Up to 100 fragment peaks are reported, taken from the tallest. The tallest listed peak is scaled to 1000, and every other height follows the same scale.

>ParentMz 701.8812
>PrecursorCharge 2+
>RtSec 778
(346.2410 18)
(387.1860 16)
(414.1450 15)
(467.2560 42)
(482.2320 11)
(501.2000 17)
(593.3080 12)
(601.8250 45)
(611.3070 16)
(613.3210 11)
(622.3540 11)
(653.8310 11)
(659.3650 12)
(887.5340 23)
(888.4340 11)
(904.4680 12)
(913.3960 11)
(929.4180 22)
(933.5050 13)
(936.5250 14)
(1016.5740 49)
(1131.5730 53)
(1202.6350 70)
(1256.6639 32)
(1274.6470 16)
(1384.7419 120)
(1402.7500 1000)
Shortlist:
* SIADENADLKKAK [secure, 99%]
Modified residues: none | Elemental formula: C59H103N17O22 | Calculated monoisotopic mass: 1401.7464 Da | Precursor error: +1.1 ppm | Explained intensity: 76% | Backbone bonds with an ion: 7 of 12 | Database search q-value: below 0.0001 | Protein: Chemotaxis protein MotB (SAMN05444388_10823, A0A1M6PAU9) | Taxon: Flavobacterium johnsoniae | Order not shown by the fragments: S1-I2, A3-D4, N6-L9
Peak labels: 346.2410 is y3 | 387.1860 is b4 | 593.3080 is b11 2+ | 601.8250 is y11 2+ | 887.5340 is y8 | 929.4180 is b9 | 1016.5740 is y9 | 1202.6350 is y11 | 1256.6639 is b12 | 1402.7500 is precursor

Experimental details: Sample origin: Flavobacterium johnsoniae. Peptides were produced with trypsin as the protease. Run on timsTOF Pro.